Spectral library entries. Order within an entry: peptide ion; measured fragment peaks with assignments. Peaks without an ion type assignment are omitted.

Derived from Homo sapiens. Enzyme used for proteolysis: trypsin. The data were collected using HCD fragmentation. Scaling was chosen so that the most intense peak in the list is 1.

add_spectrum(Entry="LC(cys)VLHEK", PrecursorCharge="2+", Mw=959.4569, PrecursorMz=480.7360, mz=np.array([249.098,251.150,258.145,267.109,276.155,336.106,350.219,380.193,395.204,413.215,424.195,435.173,526.299,572.234,625.368,685.322,829.365,847.380]), height=np.array([0.031,0.121,0.142,0.234,0.150,0.113,0.212,0.103,0.061,0.597,0.112,0.059,0.408,0.131,0.788,0.039,0.062,1.000]), assignment=["int. HE-H2O","int. LH","y2-H2O","int. HE","y2","b2","int. VLH","int. LHE","y3-H2O","y3","y6++","b3","y4","int. C(cys)VLH","y5","b5","y6-H2O","y6"])
Match confidence: 0.90

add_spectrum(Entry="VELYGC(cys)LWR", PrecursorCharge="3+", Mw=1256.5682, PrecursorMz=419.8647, mz=np.array([201.124,215.139,229.118,243.134,342.203,344.172,361.199,474.283,696.291,753.320,916.380]), height=np.array([0.431,0.427,0.474,0.097,0.134,0.094,0.563,0.379,0.147,1.000,0.686]), assignment=["a2","int. EL-CO","b2","int. EL","b3","y2-NH3","y2","y3","y4","y5","y6"])
Match confidence: 0.90

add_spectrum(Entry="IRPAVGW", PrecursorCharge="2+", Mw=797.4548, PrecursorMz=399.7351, mz=np.array([205.098,253.166,262.121,270.192,438.283,509.355,537.354,594.377]), height=np.array([0.791,0.664,0.589,0.424,0.520,1.000,0.947,0.836]), assignment=["y1","b2-NH3","y2","b2","b4","a5","b5","b6"])
Match confidence: 0.95

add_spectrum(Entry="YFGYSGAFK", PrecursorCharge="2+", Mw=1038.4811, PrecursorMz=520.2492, mz=np.array([216.098,251.103,276.171,283.144,294.181,311.140,365.220,368.159,422.240,509.275,672.337,729.358,876.423]), height=np.array([0.042,0.033,0.129,0.928,1.000,0.075,0.069,0.051,0.098,0.220,0.095,0.969,0.324]), assignment=["int. SGA","int. YS","y2-H2O","a2","y2","b2","y3","b3","y4","y5","y6","y7","y8"])
Match confidence: 0.99

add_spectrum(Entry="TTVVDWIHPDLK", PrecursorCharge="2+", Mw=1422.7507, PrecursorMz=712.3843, mz=np.array([203.102,260.196,284.161,472.277,609.333,1023.524,1122.593]), height=np.array([0.586,0.497,0.903,0.743,0.798,1.000,0.867]), assignment=["b2","y2","b3-H2O","y4","y5","y8","y9"])
Match confidence: 0.99